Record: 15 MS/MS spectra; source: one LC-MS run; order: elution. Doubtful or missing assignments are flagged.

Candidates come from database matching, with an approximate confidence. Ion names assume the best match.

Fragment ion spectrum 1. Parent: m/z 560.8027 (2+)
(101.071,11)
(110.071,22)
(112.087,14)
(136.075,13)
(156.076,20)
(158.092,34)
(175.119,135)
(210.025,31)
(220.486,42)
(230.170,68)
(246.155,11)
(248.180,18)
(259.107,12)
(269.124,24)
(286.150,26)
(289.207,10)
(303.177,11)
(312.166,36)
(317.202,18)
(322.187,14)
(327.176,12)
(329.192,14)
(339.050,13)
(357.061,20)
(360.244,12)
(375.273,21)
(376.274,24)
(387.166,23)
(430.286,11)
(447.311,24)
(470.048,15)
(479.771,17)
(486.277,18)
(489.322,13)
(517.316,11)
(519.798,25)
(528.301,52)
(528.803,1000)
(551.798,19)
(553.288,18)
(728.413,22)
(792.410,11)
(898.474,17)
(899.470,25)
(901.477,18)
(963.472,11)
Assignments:
y1+: 175.119
y3+: 329.192
b1+: 317.202
b2+: 430.286
b3+: 517.316
b5+: 792.410
y1-NH3+: 158.092
y3-NH3+: 312.166
b5-CH4SO+: 728.413
a1+: 289.207
a3+: 489.322
precursor-CH4SO++: 528.803
precursor-H2O++: 551.798
immonium Q: 101.071
immonium R-NH3: 112.087
intact tag: 230.170
Suggested sequence: [TMT6plex]-SLSM[Oxidation]QPGR
Confidence: 0.99
Elemental formula: C43[13C]4H82N13[15N]O15S | Explained intensity: 70% | Cleavages seen: 5 of 7

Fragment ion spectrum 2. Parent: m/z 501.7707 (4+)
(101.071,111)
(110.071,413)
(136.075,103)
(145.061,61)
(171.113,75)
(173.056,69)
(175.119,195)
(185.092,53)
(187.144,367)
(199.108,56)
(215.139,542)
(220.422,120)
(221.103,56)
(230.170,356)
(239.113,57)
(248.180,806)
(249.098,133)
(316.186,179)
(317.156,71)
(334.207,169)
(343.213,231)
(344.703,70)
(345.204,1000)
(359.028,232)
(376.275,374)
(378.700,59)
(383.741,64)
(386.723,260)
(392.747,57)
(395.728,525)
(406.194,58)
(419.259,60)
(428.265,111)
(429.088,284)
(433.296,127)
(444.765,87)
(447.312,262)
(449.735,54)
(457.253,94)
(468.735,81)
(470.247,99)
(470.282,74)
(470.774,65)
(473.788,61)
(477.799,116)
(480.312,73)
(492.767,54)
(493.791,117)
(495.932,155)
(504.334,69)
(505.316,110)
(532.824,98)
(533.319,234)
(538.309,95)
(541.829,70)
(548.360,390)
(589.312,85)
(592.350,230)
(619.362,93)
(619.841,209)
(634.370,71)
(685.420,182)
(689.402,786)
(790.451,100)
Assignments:
y1+: 376.275
y2+: 447.312
y3+: 548.360
y4+: 685.420
y4++: 343.213
y5++: 392.747
y6++: 428.265
y7++: 477.799
y8++: 541.829
y10++: 634.370
y4-H2O++: 334.207
y5-H2O++: 383.741
y6-H2O++: 419.259
y8-H2O++: 532.824
y8-NH3++: 533.319
immonium Q: 101.071
immonium H: 110.071
intact tag: 230.170
Suggested sequence: [TMT6plex]-DGSM[Oxidation]TGQQVAVHTAK[TMT6plex]
Confidence: 0.99
Elemental formula: C78[13C]8H144N22[15N]2O28S | Explained intensity: 29% | Cleavages seen: 9 of 14

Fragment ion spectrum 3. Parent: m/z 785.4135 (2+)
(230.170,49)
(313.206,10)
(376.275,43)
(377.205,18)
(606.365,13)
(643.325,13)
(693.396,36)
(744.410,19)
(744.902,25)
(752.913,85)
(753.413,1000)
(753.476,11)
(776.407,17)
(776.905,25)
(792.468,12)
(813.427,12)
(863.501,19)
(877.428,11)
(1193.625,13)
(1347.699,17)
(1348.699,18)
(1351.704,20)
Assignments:
y1+: 376.275
y3+: 606.365
y4+: 693.396
y5+: 792.468
y6+: 863.501
y9+: 1193.625
b1+: 377.205
b6+: 877.428
b4-CH4SO+: 643.325
b6-CH4SO+: 813.427
precursor-CH4SO++: 753.413
precursor-H2O++: 776.407
precursor-NH3++: 776.905
intact tag: 230.170
Suggested sequence: [TMT6plex]-M[Oxidation]SNEAVSTEK[TMT6plex]
Confidence: 0.90
Elemental formula: C59[13C]8H114N14[15N]2O24S | Explained intensity: 86% | Cleavages seen: 6 of 9 | Source protein: RidA family protein (E8L03_07315, A0ABX6NDS1) | Species: Oceanidesulfovibrio marinus

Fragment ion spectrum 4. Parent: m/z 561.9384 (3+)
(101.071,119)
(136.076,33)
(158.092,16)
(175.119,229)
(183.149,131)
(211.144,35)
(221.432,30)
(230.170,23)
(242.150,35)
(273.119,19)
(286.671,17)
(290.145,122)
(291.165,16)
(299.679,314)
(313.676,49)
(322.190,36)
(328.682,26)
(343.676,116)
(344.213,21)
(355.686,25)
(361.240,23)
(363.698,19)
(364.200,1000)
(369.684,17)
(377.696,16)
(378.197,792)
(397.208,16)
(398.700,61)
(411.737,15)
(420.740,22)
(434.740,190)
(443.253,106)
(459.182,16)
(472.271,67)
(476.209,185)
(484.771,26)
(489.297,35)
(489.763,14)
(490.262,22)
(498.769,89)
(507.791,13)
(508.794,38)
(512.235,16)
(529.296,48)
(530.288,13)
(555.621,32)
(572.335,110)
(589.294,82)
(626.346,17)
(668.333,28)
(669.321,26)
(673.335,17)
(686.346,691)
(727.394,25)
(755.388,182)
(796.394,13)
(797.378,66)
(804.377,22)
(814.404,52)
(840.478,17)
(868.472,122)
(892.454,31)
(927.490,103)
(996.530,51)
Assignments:
y1+: 175.119
b4+: 673.335
b5+: 804.377
y1-NH3+: 158.092
immonium Q: 101.071
immonium Y: 136.076
intact tag: 230.170
Suggested sequence: [TMT6plex]-GQEEMYAQASANR
Confidence: 0.90
Elemental formula: C66[13C]4H111N20[15N]O25S | Explained intensity: 8% | Cleavages seen: 3 of 12

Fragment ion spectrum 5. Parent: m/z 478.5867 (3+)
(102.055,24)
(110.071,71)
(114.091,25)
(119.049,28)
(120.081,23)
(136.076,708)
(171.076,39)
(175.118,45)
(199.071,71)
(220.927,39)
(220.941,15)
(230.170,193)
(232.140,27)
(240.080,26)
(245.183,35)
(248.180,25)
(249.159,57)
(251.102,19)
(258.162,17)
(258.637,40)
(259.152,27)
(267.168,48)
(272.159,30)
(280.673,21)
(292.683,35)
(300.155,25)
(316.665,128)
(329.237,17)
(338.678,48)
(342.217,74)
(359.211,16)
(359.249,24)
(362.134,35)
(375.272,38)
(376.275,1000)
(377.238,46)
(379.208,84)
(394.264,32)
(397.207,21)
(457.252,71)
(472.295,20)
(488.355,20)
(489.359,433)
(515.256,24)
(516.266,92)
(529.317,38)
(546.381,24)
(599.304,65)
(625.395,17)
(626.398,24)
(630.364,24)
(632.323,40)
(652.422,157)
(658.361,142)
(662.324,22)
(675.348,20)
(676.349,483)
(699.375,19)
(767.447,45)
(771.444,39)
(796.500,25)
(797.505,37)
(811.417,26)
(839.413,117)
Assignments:
y1+: 175.118
y2+: 232.140
y3+: 379.208
y4+: 516.266
y4++: 258.637
b1+: 359.211
b2+: 472.295
b3+: 529.317
b4+: 658.361
b5+: 771.444
y5-CH4SO+: 599.304
a4+: 630.364
precursor-CH4SO+++: 457.252
immonium E: 102.055
immonium H: 110.071
immonium F: 120.081
intact tag: 230.170
Suggested sequence: [TMT6plex]-ELGEIM[Oxidation]HFGR
Confidence: 0.90
Elemental formula: C60[13C]4H101N16[15N]O18S | Explained intensity: 19% | Cleavages seen: 9 of 9 | Source protein: Elongation factor G (fusA, A0A6P1ZMF2) | Species: Oceanidesulfovibrio marinus

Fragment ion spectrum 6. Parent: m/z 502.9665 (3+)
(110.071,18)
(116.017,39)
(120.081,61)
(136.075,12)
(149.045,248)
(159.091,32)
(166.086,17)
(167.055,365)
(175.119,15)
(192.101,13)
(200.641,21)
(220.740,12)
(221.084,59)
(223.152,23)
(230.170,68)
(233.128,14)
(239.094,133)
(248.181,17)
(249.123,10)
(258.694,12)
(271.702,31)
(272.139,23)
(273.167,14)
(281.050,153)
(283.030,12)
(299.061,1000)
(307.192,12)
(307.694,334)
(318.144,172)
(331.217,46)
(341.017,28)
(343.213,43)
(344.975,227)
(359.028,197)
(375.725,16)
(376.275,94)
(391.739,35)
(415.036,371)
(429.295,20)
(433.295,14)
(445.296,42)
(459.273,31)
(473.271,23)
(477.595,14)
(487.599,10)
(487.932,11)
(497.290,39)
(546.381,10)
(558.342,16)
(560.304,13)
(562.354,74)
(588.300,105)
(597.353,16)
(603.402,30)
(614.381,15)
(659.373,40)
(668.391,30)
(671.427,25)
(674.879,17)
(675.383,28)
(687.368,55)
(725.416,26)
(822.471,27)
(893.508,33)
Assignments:
y1+: 376.275
y2+: 562.354
y3+: 725.416
y4+: 822.471
y5+: 893.508
b3+: 614.381
b3++: 307.694
b4++: 343.213
b5++: 391.739
b6++: 473.271
y2-NH3++: 273.167
b3-NH3+: 597.353
b4-NH3+: 668.391
precursor-NH3+++: 497.290
immonium Y: 136.075
immonium W: 159.091
intact tag: 230.170
Suggested sequence: [TMT6plex]-RLDAPYWK[TMT6plex]
Confidence: 0.99
Elemental formula: C66[13C]8H113N15[15N]2O16 | Explained intensity: 19% | Cleavages seen: 5 of 7

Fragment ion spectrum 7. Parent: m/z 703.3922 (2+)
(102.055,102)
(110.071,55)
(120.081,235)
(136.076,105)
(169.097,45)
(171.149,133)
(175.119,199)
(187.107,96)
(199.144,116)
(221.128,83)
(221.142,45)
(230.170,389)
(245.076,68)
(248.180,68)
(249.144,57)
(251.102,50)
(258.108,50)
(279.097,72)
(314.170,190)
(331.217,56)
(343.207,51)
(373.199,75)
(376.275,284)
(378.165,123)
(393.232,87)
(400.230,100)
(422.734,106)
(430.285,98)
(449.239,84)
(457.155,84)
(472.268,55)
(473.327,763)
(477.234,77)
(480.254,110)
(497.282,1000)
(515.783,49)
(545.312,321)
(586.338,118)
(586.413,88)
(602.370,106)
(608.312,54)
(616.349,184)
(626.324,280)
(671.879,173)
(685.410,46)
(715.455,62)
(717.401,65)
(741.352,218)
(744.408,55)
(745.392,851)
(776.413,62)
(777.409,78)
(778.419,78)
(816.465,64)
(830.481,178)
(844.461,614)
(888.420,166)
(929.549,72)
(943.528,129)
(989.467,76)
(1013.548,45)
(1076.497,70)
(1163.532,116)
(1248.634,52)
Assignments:
y1+: 376.275
y3+: 602.370
y6+: 1013.548
b1+: 393.232
y4-H2O+: 685.410
y4-H2O++: 343.207
immonium E: 102.055
immonium F: 120.081
immonium Y: 136.076
intact tag: 230.170
Suggested sequence: [TMT6plex]-YFYTPEK[TMT6plex]
Confidence: 0.80
Lower-ranked matches: something unlisted, probability 0.20

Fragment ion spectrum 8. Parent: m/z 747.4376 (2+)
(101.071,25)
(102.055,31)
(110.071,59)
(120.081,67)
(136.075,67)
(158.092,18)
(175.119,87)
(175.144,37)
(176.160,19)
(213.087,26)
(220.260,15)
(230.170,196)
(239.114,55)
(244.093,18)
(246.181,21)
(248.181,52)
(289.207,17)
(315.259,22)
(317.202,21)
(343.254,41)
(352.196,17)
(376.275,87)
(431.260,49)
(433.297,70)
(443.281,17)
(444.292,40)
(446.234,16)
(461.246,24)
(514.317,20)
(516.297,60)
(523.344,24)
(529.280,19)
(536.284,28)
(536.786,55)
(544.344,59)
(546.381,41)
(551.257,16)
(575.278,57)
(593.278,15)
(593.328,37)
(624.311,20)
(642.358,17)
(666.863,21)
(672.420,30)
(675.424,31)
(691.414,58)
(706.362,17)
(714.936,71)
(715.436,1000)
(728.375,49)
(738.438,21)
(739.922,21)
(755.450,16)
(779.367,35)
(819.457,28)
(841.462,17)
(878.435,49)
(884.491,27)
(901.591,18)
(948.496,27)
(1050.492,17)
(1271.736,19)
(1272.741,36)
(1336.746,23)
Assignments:
y1+: 376.275
y2+: 433.297
y3+: 546.381
y4+: 675.424
y6+: 901.591
b1+: 317.202
b3+: 593.278
b4+: 706.362
b6+: 948.496
b3-CH4SO+: 529.280
b5-CH4SO+: 755.450
b6-CH4SO+: 884.491
a1+: 289.207
precursor-CH4SO++: 715.436
immonium E: 102.055
intact tag: 230.170
Suggested sequence: [TMT6plex]-SM[Oxidation]ELLEIGK[TMT6plex]
Confidence: 0.90
Elemental formula: C60[13C]8H118N12[15N]2O20S | Explained intensity: 49% | Cleavages seen: 7 of 8 | Source protein: ATP synthase subunit alpha (atpA, A0A6P1ZCJ8) | Species: Oceanidesulfovibrio marinus

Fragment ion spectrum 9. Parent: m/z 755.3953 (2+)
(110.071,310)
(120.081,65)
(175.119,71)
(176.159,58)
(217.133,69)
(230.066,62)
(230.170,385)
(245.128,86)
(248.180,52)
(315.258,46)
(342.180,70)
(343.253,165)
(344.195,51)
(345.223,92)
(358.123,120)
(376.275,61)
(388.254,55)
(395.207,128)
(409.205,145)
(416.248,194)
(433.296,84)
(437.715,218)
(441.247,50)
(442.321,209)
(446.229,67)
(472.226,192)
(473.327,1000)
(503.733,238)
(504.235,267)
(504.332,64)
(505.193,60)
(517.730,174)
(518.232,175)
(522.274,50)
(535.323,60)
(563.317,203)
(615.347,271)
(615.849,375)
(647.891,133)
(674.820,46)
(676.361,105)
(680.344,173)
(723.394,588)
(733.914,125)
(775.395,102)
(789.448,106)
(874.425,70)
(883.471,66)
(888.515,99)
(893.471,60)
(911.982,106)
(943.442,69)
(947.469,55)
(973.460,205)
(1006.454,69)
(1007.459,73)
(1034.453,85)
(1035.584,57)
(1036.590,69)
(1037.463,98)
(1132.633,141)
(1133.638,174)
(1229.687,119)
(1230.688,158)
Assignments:
y1+: 376.275
y2+: 473.327
y6+: 947.469
b1+: 416.248
b2+: 563.317
b4+: 775.395
b6+: 1037.463
y6-CH4SO+: 883.471
b6-CH4SO+: 973.460
a1+: 388.254
a2+: 535.323
precursor-CH4SO++: 723.394
immonium F: 120.081
intact tag: 230.170
Suggested sequence: [TMT6plex]-WFPDM[Oxidation]DPK[TMT6plex]
Confidence: 0.99
Elemental formula: C65[13C]8H106N12[15N]2O18S | Explained intensity: 34% | Cleavages seen: 5 of 7
Apparently also in the isolation window: [TMT6plex]-YEGTHGC[Carbamidomethyl]PPFVLTTEGLR/3 at m/z 755.05, with y1+ 175.119, y3+ 345.223, b2+ 522.274, y6+ 676.361, b4+ 680.344, y7+ 789.448, b6+ 874.425, y8+ 888.515, b7+ 1034.453, y9+ 1035.584, y10+ 1132.633, y11+ 1229.687

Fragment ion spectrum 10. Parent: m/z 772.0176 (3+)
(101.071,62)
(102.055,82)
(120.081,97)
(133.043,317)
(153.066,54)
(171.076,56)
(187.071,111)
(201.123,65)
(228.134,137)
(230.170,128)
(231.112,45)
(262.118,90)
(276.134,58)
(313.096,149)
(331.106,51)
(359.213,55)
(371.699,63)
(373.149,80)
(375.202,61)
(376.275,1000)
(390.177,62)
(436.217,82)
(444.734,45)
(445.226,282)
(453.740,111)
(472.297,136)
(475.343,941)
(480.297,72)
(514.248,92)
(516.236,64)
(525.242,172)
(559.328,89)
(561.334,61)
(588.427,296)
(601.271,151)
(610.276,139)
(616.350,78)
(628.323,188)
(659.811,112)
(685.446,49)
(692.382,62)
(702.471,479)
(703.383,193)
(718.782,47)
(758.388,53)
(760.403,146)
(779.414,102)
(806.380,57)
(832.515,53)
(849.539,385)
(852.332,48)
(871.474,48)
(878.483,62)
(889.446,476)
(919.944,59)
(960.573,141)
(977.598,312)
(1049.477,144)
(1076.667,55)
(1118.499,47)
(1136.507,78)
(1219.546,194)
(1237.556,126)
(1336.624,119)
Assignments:
y6+: 852.332
y11++: 718.782
b4+: 692.382
b5+: 779.414
b6+: 878.483
immonium E: 102.055
immonium C(cam): 133.043
intact tag: 230.170
Suggested sequence: [TMT6plex]-AYLDSVPEDGWC[Carbamidomethyl]EDC[Carbamidomethyl]LR
Confidence: 0.90
Elemental formula: C96[13C]4H149N24[15N]O34S2 | Explained intensity: 9% | Cleavages seen: 4 of 16 | Source protein: Histidine--tRNA ligase (hisS, A0ABX6NHJ6) | Species: Oceanidesulfovibrio marinus
Apparently also in the isolation window: [TMT6plex]-EISGSGEC[Carbamidomethyl]STVQFNLVK[TMT6plex]/3 at m/z 771.75, with y1+ 376.275, b2+ 472.297, y2+ 475.343, b3+ 559.328, y3+ 588.427, b4+ 616.350, y4+ 702.471, b5+ 703.383, b6+ 760.403, y5+ 849.539, b7+ 889.446, y6+ 977.598, b8+ 1049.477, y7+ 1076.667, b9+ 1136.507, b10+ 1237.556, b11+ 1336.624

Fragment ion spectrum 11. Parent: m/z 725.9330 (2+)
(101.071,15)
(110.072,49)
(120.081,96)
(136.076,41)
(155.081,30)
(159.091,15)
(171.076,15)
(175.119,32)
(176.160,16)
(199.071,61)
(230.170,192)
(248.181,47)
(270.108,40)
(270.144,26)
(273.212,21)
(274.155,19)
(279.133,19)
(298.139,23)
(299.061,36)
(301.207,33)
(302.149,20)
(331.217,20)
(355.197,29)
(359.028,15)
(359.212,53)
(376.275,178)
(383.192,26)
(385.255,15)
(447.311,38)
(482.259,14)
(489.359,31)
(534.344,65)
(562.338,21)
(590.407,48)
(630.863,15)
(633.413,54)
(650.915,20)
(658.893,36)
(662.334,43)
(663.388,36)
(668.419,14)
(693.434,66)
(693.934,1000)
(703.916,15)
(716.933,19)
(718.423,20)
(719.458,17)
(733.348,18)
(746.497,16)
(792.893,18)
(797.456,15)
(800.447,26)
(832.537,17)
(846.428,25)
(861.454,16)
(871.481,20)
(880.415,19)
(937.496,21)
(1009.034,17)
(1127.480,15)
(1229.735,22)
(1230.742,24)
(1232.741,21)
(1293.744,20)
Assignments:
y1+: 376.275
y2+: 489.359
y3+: 590.407
y5+: 832.537
b1+: 359.212
b5+: 861.454
b4-CH4SO+: 668.419
b5-CH4SO+: 797.456
a1+: 331.217
precursor-CH4SO++: 693.934
precursor-H2O++: 716.933
intact tag: 230.170
Suggested sequence: [TMT6plex]-EM[Oxidation]LLETLK[TMT6plex]
Confidence: 0.90
Elemental formula: C59[13C]8H117N11[15N]2O19S | Explained intensity: 52% | Cleavages seen: 5 of 7 | Source protein: Response regulator (DQK91_00685, A0A6P1ZPK3) | Species: Oceanidesulfovibrio marinus

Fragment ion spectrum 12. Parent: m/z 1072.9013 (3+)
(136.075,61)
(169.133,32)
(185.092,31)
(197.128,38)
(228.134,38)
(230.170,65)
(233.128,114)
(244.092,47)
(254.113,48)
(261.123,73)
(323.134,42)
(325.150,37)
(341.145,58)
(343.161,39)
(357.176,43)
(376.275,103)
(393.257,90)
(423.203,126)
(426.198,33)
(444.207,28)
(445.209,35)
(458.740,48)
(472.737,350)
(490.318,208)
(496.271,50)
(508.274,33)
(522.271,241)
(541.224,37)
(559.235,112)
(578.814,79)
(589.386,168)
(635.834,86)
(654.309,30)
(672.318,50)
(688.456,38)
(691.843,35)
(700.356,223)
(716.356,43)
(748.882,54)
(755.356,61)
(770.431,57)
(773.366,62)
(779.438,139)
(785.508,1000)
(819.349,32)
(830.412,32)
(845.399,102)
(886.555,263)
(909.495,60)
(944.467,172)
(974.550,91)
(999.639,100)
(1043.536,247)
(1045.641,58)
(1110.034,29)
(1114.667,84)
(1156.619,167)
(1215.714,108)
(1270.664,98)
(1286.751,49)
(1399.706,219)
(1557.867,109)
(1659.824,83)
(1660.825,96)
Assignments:
y1+: 376.275
y2+: 490.318
y3+: 589.386
y4+: 688.456
y5+: 785.508
y5++: 393.257
y6+: 886.555
y7+: 999.639
y8+: 1114.667
y9+: 1215.714
y10+: 1286.751
y13+: 1557.867
y13++: 779.438
y15++: 909.495
b2+: 496.271
b4+: 716.356
b5+: 845.399
b5++: 423.203
b6+: 944.467
b6++: 472.737
b7+: 1043.536
b7++: 522.271
b8+: 1156.619
b8++: 578.814
b9+: 1270.664
b9++: 635.834
b10+: 1399.706
b10++: 700.356
b11++: 748.882
b12+: 1659.824
b12++: 830.412
y13-H2O++: 770.431
b10-NH3++: 691.843
internal PV-CO: 169.133
internal PS: 185.092
internal PV: 197.128
internal LN: 228.134
internal PY-CO: 233.128
internal NE: 244.092
internal PY: 261.123
internal NEP-H2O: 323.134
internal NEP: 341.145
internal PSSA: 343.161
internal LNE: 357.176
internal PSSAT: 444.207
internal PYPS: 445.209
internal PSSATD: 559.235
immonium Y: 136.075
intact tag: 230.170
b12+ 13C: 1660.825
Suggested sequence: [TMT6plex]-EHGYEVVLNEPYPSSATDLTPVVNK[TMT6plex]
Confidence: 0.99
Elemental formula: C139[13C]8H228N32[15N]2O46 | Explained intensity: 90% | Cleavages seen: 20 of 24

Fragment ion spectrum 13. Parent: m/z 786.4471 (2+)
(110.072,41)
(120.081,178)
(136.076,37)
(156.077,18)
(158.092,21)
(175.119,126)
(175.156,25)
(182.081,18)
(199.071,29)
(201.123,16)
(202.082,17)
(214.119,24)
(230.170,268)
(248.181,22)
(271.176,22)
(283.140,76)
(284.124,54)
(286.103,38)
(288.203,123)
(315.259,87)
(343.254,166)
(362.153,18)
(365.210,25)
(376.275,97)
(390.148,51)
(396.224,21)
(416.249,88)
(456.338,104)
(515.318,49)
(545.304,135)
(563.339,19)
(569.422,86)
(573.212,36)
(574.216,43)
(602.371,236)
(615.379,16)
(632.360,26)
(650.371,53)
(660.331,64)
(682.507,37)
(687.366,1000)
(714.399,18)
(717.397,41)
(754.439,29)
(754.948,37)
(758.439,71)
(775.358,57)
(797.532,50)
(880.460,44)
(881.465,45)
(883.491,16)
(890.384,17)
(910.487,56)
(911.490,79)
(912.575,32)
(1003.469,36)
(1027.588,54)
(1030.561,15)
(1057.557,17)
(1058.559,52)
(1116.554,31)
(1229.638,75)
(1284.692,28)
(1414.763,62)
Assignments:
y1+: 175.119
y2+: 288.203
y4+: 545.304
y5+: 660.331
y6+: 775.358
y7+: 890.384
y8+: 1003.469
y9+: 1116.554
y10+: 1229.638
b1+: 343.254
b2+: 456.338
b3+: 569.422
b4+: 682.507
b5+: 797.532
b7+: 1027.588
b9+: 1284.692
y1-NH3+: 158.092
y2-NH3+: 271.176
a1+: 315.259
intact tag: 230.170
Suggested sequence: [TMT6plex]-ILIIDDDQEIR
Confidence: 0.99
Elemental formula: C66[13C]4H119N16[15N]O23 | Explained intensity: 35% | Cleavages seen: 9 of 10 | Source protein: Response regulator (DQK91_07420, A0A6P1ZIW8) | Species: Oceanidesulfovibrio marinus

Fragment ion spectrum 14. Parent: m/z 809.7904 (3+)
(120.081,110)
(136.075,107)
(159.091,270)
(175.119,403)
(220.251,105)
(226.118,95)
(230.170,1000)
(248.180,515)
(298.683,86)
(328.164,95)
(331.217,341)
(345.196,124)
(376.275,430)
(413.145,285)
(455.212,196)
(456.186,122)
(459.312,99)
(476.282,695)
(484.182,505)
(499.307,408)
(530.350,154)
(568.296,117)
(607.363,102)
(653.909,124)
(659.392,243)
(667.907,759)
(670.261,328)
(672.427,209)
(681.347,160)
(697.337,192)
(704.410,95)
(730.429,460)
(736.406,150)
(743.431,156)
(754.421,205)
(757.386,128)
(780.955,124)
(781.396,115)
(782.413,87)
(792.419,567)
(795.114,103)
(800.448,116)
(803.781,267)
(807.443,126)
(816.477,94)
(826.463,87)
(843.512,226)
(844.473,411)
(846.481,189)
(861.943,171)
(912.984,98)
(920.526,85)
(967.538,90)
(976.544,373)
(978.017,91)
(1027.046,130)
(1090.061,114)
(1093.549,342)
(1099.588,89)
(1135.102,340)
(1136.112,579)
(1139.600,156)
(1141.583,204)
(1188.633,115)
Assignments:
y1+: 175.119
y4+: 476.282
y9+: 1093.549
y11++: 754.421
y13++: 846.481
y15++: 967.538
b1+: 331.217
b3+: 607.363
b4+: 736.406
b5+: 807.443
b6+: 920.526
b8++: 667.907
b10++: 780.955
b13++: 976.544
b8-NH3++: 659.392
precursor-H2O+++: 803.781
immonium Y: 136.075
intact tag: 230.170
Suggested sequence: [TMT6plex]-TYLEAIGK[TMT6plex]PELYDSLTR
Confidence: 0.99
Elemental formula: C105[13C]8H181N23[15N]2O33 | Explained intensity: 37% | Cleavages seen: 10 of 16

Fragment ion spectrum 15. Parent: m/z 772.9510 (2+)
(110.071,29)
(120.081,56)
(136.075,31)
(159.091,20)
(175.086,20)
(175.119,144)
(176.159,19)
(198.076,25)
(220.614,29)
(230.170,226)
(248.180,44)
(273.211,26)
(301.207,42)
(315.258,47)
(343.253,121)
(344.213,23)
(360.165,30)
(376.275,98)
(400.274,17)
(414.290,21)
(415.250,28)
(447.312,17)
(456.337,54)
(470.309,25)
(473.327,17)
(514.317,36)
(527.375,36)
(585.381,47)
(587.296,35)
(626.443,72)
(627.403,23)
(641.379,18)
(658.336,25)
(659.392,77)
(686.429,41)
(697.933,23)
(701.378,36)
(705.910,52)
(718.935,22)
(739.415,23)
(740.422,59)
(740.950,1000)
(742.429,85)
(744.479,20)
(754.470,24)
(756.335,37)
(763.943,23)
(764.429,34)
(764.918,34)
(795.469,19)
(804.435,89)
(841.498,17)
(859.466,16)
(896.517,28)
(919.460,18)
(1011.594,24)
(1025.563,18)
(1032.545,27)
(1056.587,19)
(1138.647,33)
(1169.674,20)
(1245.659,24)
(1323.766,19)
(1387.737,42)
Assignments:
y1+: 175.119
y7+: 859.466
b1+: 343.253
b2+: 456.337
b3+: 585.381
b4+: 686.429
b7+: 1011.594
y4-CH4SO+: 470.309
y7-CH4SO+: 795.469
y8-CH4SO+: 896.517
y9-CH4SO+: 1025.563
y10-CH4SO+: 1138.647
a1+: 315.258
precursor-CH4SO++: 740.950
precursor-H2O++: 763.943
precursor-NH3++: 764.429
intact tag: 230.170
Suggested sequence: [TMT6plex]-LLETPVEM[Oxidation]LVR
Confidence: 0.99
Elemental formula: C66[13C]4H122N15[15N]O20S | Explained intensity: 54% | Cleavages seen: 6 of 10 | Source protein: Flagellar motor switch protein FliM (fliM, A0A6P1ZF05) | Species: Oceanidesulfovibrio marinus

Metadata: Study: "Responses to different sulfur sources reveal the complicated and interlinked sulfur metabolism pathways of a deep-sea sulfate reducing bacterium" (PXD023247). The sample was taken from Oceanidesulfovibrio marinus. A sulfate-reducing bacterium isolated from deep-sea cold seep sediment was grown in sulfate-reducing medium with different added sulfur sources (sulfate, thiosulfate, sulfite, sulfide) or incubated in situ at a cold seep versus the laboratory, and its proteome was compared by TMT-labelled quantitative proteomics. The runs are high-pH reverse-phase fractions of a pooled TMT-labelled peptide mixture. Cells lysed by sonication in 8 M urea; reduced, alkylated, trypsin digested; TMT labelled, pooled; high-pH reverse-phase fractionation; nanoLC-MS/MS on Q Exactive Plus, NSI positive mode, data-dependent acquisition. Sample details: run type: fraction series; strain: CS1; material: cells. Digest: trypsin. Spectra were acquired by HCD fragmentation; the instrument was Q Exactive Plus.